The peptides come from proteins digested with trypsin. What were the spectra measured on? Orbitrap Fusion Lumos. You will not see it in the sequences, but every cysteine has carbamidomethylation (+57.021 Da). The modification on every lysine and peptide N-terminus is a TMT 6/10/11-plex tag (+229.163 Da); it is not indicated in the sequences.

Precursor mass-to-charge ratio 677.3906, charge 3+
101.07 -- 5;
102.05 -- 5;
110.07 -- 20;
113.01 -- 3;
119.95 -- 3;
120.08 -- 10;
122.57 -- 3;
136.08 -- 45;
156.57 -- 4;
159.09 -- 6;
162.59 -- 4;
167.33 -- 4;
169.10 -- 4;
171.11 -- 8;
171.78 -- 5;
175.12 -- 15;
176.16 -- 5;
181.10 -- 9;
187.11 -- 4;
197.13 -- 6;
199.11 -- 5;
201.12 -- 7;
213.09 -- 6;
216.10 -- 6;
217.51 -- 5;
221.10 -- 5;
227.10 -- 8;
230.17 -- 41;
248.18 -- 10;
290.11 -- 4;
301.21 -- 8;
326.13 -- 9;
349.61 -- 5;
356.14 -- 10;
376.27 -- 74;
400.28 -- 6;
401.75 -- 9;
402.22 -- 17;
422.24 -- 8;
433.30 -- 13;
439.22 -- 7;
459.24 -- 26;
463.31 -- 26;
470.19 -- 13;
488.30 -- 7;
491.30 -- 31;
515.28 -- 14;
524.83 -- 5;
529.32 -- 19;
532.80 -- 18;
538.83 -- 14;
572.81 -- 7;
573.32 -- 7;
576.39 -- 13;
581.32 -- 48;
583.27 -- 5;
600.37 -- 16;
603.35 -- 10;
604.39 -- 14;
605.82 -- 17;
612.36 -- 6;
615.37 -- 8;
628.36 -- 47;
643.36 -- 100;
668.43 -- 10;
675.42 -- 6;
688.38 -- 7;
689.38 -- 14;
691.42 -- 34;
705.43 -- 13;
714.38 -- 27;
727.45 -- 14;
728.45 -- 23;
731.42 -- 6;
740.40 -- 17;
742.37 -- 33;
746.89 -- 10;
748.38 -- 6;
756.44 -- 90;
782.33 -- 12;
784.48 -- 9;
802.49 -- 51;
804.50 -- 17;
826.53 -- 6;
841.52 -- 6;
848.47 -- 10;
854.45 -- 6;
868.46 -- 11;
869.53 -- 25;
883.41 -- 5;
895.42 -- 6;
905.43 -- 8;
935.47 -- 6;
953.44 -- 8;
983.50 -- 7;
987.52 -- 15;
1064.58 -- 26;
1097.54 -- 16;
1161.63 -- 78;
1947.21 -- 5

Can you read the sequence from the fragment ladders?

The precursor appears at m/z 677.3906 with charge 3+; its neutral mass is 2029.150 Da.

y ladder, starting at 19.018 for water plus a proton, read from the C-terminus:
y1 175.12: +156.10 = R
y(n) 603.35: +428.23 = a gap of unknown composition
y(n) 740.40: +137.05 = H
y(n) 868.46: +128.06 = Q
y(n) 1064.58: +196.12 = a gap that could be P + V
y(n) 1161.63: +97.05 = P
From the last y ion to the whole peptide (MH+): 868.53 = a gap of unknown composition

The b series is read from the N-terminus and starts from a proton (1.007):
b1 301.21: +300.20 = A with the terminal +229.16
b2 400.28: +99.07 = V
b3 529.32: +129.04 = E
b4 643.36: +114.04 = N
b5 756.44: +113.08 = L/I
b6 869.53: +113.09 = L/I

Together the steps give AVENLLP[196.12 Da]QH[428.23 Da]R, with each open stretch written as its mass. Leu and Ile weigh the same, so both are written L.

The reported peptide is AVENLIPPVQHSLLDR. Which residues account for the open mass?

The gap of 196.12 is PV, calculated 196.121.
The gap of 428.23 is SLLD, calculated 428.227.
Peptide mass: 2029.152 Da (calculated).

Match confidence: confident
Assigned peaks: 643.36 = b4, 756.44 = b5, 1161.63 = y10, 581.32 = y10²⁺, 230.17 = tag ion, 1064.58 = y9, 869.53 = b6, 728.45 = a5, 110.07 = Imm-H, 529.32 = b3, 532.80 = y9²⁺, 740.40 = y6, 175.12 = y1, 868.46 = y7, 603.35 = y5, 422.24 = int. PPVQ, 301.21 = b1, 572.81 = y10-NH3²⁺, 400.28 = b2, 102.05 = Imm-E, 101.07 = Imm-Q